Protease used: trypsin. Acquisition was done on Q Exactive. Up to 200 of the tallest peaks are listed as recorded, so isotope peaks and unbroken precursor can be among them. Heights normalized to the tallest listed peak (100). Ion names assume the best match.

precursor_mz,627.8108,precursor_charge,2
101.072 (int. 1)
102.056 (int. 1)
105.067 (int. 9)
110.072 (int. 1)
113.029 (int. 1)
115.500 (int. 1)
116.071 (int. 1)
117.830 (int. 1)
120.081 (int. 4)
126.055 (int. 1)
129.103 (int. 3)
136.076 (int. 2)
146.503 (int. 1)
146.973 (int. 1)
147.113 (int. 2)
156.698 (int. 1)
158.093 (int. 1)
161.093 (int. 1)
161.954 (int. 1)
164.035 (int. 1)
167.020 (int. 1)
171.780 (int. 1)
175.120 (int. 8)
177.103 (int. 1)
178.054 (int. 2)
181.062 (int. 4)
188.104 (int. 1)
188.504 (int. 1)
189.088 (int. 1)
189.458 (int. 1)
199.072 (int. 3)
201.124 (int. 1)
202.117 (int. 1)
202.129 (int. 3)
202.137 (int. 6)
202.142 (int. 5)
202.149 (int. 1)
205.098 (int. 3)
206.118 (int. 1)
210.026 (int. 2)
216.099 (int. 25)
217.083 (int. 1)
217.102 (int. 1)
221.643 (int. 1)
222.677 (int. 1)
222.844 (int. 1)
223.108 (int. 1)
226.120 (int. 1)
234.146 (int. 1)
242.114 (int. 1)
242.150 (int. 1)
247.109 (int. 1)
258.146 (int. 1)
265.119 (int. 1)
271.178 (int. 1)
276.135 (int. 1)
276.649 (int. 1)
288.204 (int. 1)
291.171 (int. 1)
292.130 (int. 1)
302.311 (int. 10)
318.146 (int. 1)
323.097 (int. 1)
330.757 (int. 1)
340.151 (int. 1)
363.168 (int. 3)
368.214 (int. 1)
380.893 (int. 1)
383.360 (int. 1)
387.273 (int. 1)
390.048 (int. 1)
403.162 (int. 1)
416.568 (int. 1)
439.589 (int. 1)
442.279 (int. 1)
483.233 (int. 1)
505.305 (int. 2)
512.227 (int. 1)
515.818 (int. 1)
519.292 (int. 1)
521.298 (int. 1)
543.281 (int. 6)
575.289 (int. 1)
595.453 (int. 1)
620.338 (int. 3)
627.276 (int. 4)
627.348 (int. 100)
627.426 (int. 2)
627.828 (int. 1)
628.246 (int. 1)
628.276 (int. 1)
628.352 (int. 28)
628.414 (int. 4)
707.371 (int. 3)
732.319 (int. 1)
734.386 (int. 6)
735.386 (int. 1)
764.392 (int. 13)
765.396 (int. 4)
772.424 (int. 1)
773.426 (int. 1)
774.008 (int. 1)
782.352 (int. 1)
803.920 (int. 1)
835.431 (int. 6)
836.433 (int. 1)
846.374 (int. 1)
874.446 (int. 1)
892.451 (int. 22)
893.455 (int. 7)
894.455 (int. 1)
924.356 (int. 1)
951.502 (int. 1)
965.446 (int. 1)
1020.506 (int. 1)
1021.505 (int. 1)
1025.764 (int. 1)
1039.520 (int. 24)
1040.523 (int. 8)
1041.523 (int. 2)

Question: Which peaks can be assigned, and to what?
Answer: 101.072 (Q immonium) | 120.081 (F immonium) | 158.093 (y1-NH3) | 161.093 (int. ST-CO) | 175.120 (y1) | 177.103 (int. FG-CO) | 188.104 (a2) | 189.088 (int. ST) | 199.072 (b2-NH3) | 205.098 (int. FG) | 216.099 (b2) | 217.102 (b2 isotope) | 258.146 (int. TGV) | 276.135 (int. QF) | 363.168 (b3) | 403.162 (b4-NH3) | 519.292 (y5) | 575.289 (y12-H2O++) | 620.338 (y6) | 707.371 (y7) | 764.392 (y8) | 765.396 (y8 isotope) | 835.431 (y9) | 836.433 (y9 isotope) | 874.446 (y10-H2O) | 892.451 (y10) | 893.455 (y10 isotope) | 894.455 (y10 2nd isotope) | 1039.520 (y11) | 1040.523 (y11 isotope) | 1041.523 (y11 2nd isotope)

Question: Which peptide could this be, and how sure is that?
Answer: SQFGAGSTSTGVR - almost certain, 99%

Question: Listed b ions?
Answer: b2 and b3.